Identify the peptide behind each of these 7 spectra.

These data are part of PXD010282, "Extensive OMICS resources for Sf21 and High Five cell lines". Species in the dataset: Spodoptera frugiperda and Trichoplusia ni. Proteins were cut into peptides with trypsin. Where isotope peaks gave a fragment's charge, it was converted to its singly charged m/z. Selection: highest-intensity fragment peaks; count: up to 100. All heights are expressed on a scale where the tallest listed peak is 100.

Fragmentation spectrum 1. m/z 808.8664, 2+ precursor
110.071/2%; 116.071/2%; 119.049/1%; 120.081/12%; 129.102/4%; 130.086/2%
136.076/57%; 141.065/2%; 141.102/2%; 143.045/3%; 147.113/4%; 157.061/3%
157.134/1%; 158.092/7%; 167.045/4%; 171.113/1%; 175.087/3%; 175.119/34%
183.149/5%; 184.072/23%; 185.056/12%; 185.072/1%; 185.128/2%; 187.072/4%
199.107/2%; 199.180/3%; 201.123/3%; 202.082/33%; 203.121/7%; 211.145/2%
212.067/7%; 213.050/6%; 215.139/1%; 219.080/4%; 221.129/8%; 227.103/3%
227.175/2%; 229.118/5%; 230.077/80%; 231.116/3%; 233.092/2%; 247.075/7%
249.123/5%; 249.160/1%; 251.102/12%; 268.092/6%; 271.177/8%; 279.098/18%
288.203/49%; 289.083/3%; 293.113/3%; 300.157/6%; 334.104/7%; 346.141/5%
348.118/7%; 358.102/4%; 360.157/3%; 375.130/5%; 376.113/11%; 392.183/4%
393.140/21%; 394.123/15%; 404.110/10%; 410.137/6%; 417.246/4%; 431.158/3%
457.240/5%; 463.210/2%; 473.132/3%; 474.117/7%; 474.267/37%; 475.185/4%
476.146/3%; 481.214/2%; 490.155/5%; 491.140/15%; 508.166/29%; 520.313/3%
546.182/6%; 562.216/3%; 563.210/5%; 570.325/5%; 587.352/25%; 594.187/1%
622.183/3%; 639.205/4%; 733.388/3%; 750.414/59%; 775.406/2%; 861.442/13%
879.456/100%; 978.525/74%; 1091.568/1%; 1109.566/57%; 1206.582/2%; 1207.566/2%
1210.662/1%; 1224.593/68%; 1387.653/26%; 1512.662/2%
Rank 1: NDYDMVEYLGELR
Reliability: 0.99
Calculated monoisotopic mass: 1615.7188 Da
Fragment ions: 879.456: y7; 230.077: b2; 978.525: y8; 1224.593: y10; 750.414: y6; 136.076: imm(Y); 1109.566: y9; 288.203: y2; 474.267: y4; 175.119: y1; 202.082: a2; 508.166: b4; 1387.653: y11; 587.352: y5; 393.140: b3; 279.098: internal DY; 491.140: b4-NH3; 394.123: internal DYD; 861.442: y7-H2O; 251.102: internal DY-CO; 376.113: b3-NH3; 271.177: y2-NH3; 203.121: internal MV-CO; 158.092: y1-NH3; 212.067: b2-H2O; 247.075: internal DM; 213.050: b2-NH3; 410.137: internal YDM; 300.157: internal LGE; 490.155: b4-H2O; 346.141: internal DMV; 229.118: internal VE; 457.240: y4-NH3; 375.130: b3-H2O; 570.325: y5-NH3; 639.205: b5; 392.183: internal VEY; 417.246: y3; 187.072: internal GE; 475.185: internal DMVE; 219.080: internal DM-CO; 231.116: internal MV; 293.113: internal EY; 201.123: internal VE-CO; 360.157: internal MVE; 622.183: b5-NH3; 733.388: y6-NH3; 1206.582: y10-H2O; 1207.566: y10-NH3; 171.113: internal LG

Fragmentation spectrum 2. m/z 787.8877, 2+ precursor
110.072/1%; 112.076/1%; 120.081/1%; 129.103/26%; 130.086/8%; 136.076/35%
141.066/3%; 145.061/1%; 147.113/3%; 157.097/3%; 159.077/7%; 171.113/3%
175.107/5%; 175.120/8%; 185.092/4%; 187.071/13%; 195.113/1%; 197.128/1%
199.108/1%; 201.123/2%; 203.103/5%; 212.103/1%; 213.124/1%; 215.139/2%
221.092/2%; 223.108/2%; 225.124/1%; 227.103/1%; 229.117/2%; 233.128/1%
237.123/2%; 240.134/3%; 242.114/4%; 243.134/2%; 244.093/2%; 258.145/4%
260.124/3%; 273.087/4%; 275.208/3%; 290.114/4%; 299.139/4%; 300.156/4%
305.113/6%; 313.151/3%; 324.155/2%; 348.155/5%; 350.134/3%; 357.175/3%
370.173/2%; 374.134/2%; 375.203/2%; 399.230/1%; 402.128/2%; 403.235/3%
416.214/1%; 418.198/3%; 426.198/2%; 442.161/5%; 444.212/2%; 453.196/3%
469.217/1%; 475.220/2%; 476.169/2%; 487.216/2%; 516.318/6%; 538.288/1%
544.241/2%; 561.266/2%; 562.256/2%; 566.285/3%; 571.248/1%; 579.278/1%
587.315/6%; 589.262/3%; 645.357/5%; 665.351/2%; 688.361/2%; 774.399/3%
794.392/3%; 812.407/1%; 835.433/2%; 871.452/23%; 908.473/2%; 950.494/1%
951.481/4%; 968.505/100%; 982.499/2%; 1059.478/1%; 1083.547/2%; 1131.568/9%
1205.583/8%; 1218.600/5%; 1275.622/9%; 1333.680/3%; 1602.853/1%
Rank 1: GELGSYPPEEIVER
Reliability: 0.99
Calculated monoisotopic mass: 1573.7624 Da
Fragment ions: 968.505: y8; 136.076: imm(Y); 871.452: y7; 187.071: b2; 1131.568: y9; 1275.622: y11; 175.120: y1; 159.077: a2; 516.318: y4; 1218.600: y10; 645.357: y5; 348.155: internal SYP; 300.156: b3; 951.481: y8-NH3; 258.145: internal LGS; 357.175: b4; 171.113: internal LG; 566.285: y9^2; 453.196: internal PPEE; 403.235: y3; 240.134: internal LGS-H2O; 774.399: y6; 589.262: b6-H2O; 324.155: internal PPE; 243.134: internal EL; 201.123: internal VE-CO; 426.198: b5-H2O; 665.351: internal PPEEIV; 444.212: b5; 215.139: internal EL-CO; 229.117: internal VE; 487.216: internal YPPE; 416.214: a5; 199.108: internal PE-CO; 145.061: internal GS; 225.124: internal EL-H2O; 950.494: y8-H2O; 195.113: internal PP; 227.103: internal PE

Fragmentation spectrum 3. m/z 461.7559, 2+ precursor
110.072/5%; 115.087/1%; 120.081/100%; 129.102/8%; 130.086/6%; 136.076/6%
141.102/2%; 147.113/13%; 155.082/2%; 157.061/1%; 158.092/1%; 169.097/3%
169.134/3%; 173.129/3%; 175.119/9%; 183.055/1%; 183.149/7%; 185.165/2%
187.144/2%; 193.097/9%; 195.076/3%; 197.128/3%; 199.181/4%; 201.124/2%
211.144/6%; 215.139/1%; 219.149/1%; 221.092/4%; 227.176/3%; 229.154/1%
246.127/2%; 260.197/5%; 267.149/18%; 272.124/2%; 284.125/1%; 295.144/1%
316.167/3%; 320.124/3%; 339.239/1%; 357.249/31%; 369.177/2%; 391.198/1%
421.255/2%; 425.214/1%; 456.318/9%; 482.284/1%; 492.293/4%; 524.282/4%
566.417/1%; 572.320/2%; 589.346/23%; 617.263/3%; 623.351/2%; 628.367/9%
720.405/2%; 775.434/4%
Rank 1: FFGDVPLK
Reliability: 0.99
Calculated monoisotopic mass: 921.4960 Da
Fragment ions: 120.081: imm(F); 357.249: y3; 267.149: a2; 147.113: y1; 628.367: y6; 456.318: y4; 129.102: y1-H2O; 183.149: internal PL-CO; 211.144: internal PL; 130.086: y1-NH3; 260.197: y2; 775.434: y7; 169.134: internal VP-CO; 320.124: internal FGD; 197.128: internal VP; 369.177: internal GDVP; 272.124: internal GDV; 339.239: y3-H2O; 295.144: b2

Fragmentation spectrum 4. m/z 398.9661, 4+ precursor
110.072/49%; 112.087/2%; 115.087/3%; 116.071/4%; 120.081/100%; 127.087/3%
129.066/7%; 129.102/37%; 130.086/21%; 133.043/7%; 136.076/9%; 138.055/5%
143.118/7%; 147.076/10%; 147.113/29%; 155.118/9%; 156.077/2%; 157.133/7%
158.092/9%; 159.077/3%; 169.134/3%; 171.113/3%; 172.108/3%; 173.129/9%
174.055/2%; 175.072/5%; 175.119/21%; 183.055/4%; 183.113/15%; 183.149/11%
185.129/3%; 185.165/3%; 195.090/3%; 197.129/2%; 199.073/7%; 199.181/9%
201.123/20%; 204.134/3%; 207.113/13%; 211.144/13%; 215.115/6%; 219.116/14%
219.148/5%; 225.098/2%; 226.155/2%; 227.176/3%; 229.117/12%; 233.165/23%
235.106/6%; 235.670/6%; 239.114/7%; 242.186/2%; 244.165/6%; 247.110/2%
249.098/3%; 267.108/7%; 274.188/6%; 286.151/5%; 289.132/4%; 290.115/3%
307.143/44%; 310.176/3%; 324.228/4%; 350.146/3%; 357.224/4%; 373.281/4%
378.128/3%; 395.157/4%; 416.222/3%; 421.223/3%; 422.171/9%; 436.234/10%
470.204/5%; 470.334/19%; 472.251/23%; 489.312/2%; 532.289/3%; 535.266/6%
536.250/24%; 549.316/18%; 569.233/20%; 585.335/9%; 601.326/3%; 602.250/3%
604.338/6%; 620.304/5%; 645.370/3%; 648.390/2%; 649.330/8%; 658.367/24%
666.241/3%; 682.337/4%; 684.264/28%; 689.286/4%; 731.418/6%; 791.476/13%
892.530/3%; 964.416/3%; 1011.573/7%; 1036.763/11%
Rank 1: LSSFEHTPSHPLLK
Reliability: 0.90
Calculated monoisotopic mass: 1591.8358 Da
Fragment ions: 120.081: imm(F); 110.072: imm(H); 129.102: y1-H2O; 147.113: y1; 130.086: y1-NH3; 201.123: b2; 470.334: y4; 183.113: b2-H2O; 791.476: y7; 173.129: a2; 1011.573: y9-H2O; 235.670: y4^2; 373.281: y3; 324.228: internal PLL; 532.289: internal PSHPL; 645.370: internal PSHPLL; 892.530: y8; 242.186: y2-H2O

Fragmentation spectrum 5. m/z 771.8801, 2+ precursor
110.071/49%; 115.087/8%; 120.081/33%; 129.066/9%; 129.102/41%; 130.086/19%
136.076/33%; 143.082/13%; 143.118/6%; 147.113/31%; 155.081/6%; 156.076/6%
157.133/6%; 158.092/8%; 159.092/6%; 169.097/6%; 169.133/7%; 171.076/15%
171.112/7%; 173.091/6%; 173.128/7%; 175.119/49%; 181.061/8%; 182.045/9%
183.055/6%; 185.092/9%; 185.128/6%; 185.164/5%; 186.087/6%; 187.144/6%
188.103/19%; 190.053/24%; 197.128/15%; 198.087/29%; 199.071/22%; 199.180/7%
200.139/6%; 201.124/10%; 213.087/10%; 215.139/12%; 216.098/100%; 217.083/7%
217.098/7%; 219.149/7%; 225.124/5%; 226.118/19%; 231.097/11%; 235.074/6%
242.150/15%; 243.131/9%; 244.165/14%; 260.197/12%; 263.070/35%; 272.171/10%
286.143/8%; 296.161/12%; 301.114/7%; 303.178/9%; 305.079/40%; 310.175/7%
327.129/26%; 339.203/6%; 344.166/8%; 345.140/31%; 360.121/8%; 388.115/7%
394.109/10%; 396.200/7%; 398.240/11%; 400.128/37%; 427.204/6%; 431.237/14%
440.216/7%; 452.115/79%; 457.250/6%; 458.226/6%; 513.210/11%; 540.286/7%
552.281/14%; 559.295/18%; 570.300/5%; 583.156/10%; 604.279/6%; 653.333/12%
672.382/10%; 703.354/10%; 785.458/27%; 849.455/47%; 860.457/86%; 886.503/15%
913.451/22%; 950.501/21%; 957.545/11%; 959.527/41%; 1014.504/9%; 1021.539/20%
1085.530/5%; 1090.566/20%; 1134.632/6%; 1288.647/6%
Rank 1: NTELATPVM[+15.9949]M[+15.9949]LYK
Reliability: 0.99
Calculated monoisotopic mass: 1541.7470 Da
Fragment ions: 216.098: b2; 849.455: y7-CH4SO; 129.102: y1-H2O; 136.076: imm(Y); 147.113: y1; 345.140: b3; 198.087: b2-H2O; 327.129: b3-H2O; 199.071: b2-NH3; 913.451: y7; 950.501: y8-CH4SO; 1021.539: y9-CH4SO; 188.103: a2; 130.086: y1-NH3; 552.281: y4-H2O; 653.333: y5-CH4SO; 1014.504: y8; 344.166: internal PVM[+15.9949]; 310.175: y2; 217.098: b2 13C; 440.216: b4-H2O; 458.226: b4; 604.279: internal PVM[+15.9949]M[+15.9949]L; 1085.530: y9; 570.300: y4

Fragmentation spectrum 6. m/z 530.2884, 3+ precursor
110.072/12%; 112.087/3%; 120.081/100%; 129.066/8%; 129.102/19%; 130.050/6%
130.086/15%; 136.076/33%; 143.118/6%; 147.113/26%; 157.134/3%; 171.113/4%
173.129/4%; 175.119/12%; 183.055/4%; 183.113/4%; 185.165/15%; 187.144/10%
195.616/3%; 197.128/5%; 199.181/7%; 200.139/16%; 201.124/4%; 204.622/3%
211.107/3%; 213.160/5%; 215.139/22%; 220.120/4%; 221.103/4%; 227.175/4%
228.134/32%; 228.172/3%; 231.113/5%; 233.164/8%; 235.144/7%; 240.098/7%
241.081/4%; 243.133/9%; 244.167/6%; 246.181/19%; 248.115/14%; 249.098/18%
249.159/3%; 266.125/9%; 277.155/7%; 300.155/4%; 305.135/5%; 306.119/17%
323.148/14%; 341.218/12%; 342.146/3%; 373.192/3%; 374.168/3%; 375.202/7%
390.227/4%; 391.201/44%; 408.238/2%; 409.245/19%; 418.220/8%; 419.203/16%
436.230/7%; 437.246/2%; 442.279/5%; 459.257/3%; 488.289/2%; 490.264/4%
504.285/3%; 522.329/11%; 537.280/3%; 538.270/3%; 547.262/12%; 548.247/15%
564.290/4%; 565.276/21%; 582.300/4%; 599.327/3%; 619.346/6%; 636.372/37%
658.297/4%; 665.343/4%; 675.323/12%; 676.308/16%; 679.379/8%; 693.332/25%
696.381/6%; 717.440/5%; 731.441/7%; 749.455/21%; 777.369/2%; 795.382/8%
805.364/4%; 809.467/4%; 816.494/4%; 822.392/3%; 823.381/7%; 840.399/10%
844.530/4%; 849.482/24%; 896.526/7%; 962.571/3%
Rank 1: QHGIEQFINLYVK
Reliability: 0.99
Calculated monoisotopic mass: 1587.8409 Da
Fragment ions: 120.081: imm(F); 391.201: internal NLY; 636.372: y5; 136.076: imm(Y); 228.134: internal IN; 147.113: y1; 693.332: b6; 215.139: internal IE-CO; 749.455: y6; 565.276: b5; 409.245: y3; 129.102: y1-H2O; 246.181: y2; 249.098: b2-NH3; 306.119: b3-NH3; 676.308: b6-NH3; 200.139: internal IN-CO; 419.203: b4-NH3; 130.086: y1-NH3; 548.247: b5-NH3; 248.115: b2-H2O; 323.148: b3; 547.262: b5-H2O; 341.218: internal INL; 110.072: imm(H); 675.323: b6-H2O; 522.329: y4; 840.399: b7; 243.133: internal IE; 266.125: b2; 418.220: b4-H2O; 436.230: b4; 277.155: internal LY; 823.381: b7-NH3; 896.526: y7; 375.202: internal FIN; 619.346: y5-NH3; 143.118: internal GI-CO; 305.135: b3-H2O; 490.264: internal NLYV; 171.113: internal GI; 300.155: internal GIE; 582.300: b10-NH3^2; 822.392: b7-H2O; 504.285: y8-NH3^2; 249.159: internal LY-CO; 537.280: a5; 228.172: y2-H2O; 408.238: a4; 488.289: internal FINL

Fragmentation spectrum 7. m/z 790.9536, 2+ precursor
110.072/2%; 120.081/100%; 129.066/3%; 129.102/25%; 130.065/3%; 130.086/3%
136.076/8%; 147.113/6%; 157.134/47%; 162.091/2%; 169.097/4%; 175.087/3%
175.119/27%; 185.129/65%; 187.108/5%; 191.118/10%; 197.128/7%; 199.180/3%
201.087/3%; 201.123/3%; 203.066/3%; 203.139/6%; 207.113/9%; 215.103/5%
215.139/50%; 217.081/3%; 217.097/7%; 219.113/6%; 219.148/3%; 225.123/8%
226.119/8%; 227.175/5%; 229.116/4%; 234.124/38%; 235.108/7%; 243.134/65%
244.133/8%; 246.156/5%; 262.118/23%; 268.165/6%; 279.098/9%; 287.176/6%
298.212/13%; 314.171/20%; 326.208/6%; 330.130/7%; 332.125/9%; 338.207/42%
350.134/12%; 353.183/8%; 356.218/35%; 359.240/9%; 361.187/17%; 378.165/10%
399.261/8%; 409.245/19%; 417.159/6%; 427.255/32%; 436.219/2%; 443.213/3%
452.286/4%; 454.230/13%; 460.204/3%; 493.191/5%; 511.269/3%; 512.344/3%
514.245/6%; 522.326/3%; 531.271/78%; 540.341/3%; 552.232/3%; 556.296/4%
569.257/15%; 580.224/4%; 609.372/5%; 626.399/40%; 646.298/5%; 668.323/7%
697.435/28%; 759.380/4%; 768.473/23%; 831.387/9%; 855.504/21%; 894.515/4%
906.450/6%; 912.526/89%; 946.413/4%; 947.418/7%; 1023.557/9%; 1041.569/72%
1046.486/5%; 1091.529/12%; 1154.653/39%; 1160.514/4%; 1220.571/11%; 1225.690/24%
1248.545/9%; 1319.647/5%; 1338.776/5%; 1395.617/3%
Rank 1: EILALEGSAAPAVLAR
Reliability: 0.99
Calculated monoisotopic mass: 1579.8934 Da
Fragment ions: 912.526: y10; 1041.569: y11; 243.134: b2; 185.129: internal LA; 215.139: a2; 157.134: internal LA-CO; 338.207: b3-H2O; 626.399: y6; 1154.653: y12; 356.218: b3; 427.255: b4; 697.435: y7; 175.119: y1; 1225.690: y13; 768.473: y8; 855.504: y9; 314.171: internal ALE; 409.245: b4-H2O; 298.212: internal ILA; 1023.557: y11-H2O; 359.240: y3; 399.261: a4; 225.123: b2-H2O; 268.165: internal PAV; 609.372: y6-NH3; 246.156: y2; 1338.776: y14; 227.175: internal IL; 169.097: internal AP; 894.515: y10-H2O; 452.286: internal PAVLA; 540.341: b5; 522.326: b5-H2O; 512.344: a5; 199.180: internal IL-CO